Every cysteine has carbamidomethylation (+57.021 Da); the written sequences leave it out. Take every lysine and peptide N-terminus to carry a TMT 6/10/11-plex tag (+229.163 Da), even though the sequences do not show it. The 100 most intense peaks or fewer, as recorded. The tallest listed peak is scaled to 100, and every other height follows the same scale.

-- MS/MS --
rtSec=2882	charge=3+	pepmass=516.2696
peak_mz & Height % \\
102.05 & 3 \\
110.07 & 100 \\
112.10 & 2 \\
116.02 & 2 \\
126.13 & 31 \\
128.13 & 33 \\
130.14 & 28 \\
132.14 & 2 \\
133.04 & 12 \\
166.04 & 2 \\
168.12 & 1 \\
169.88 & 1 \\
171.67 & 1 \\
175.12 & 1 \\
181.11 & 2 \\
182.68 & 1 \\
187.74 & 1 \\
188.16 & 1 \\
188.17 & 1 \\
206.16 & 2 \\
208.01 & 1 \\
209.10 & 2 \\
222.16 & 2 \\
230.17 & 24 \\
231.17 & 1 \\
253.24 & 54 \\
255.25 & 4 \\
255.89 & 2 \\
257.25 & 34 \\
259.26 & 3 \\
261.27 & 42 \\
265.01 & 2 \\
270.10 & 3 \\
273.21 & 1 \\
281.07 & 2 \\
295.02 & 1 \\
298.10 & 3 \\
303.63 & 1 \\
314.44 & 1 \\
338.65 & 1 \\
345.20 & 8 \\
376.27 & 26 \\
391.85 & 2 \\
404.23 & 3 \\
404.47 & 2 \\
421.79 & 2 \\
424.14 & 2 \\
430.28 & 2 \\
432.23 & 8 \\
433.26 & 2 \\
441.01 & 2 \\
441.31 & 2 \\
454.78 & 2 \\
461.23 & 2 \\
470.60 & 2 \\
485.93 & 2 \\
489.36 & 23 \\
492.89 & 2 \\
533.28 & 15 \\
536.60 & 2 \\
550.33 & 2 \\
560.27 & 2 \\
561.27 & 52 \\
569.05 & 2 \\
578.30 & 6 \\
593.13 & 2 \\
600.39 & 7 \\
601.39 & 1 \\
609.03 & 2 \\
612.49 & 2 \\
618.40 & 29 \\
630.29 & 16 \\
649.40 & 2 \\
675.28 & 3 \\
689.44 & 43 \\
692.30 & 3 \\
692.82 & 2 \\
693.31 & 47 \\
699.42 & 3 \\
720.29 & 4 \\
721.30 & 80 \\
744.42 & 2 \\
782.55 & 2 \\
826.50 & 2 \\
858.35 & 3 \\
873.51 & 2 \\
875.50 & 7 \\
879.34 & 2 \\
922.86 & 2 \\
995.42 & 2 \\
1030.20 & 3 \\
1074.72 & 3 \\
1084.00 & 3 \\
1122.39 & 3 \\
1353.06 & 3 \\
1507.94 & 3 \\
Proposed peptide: DSECHAELK, secure
Molecular formula: C59[13C]8H109N15[15N]2O22S
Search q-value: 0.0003
Observed mass: 1545.787 Da
Residues the ladder does not order: none
Peak annotations: 110.07 imm(H) | 721.30 b4 | 561.27 b3 | 693.31 a4 | 689.44 y4 | 128.13 reporter ion | 126.13 reporter ion | 618.40 y3 | 130.14 reporter ion | 376.27 y1 | 230.17 intact tag | 489.36 y2 | 533.28 a3 | 133.04 imm(C(cam)) | 432.23 b2 | 345.20 b1 | 600.39 y3-H2O | 298.10 CH internal | 404.23 a2 | 858.35 b5 | 102.05 imm(E) | 270.10 CH-CO internal | 826.50 y5 | 181.11 HA-CO internal | 209.10 HA internal | 231.17 intact tag 13C | 601.39 y3-H2O 13C

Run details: Sample species: Mytilus galloprovincialis. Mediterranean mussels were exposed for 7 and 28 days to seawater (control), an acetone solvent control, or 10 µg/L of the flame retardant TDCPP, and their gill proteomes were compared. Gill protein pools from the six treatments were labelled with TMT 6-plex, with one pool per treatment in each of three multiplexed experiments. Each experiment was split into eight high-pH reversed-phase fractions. The sample: run type: fraction series; material: gills; mixed conditions: control, solvent control (acetone) and TDCPP 10 µg/L at 7 and 28 days; extract: high pH reversed-phase peptide fraction; fraction: fraction 4. Proteolysis: trypsin. Data were collected on LTQ Orbitrap Elite.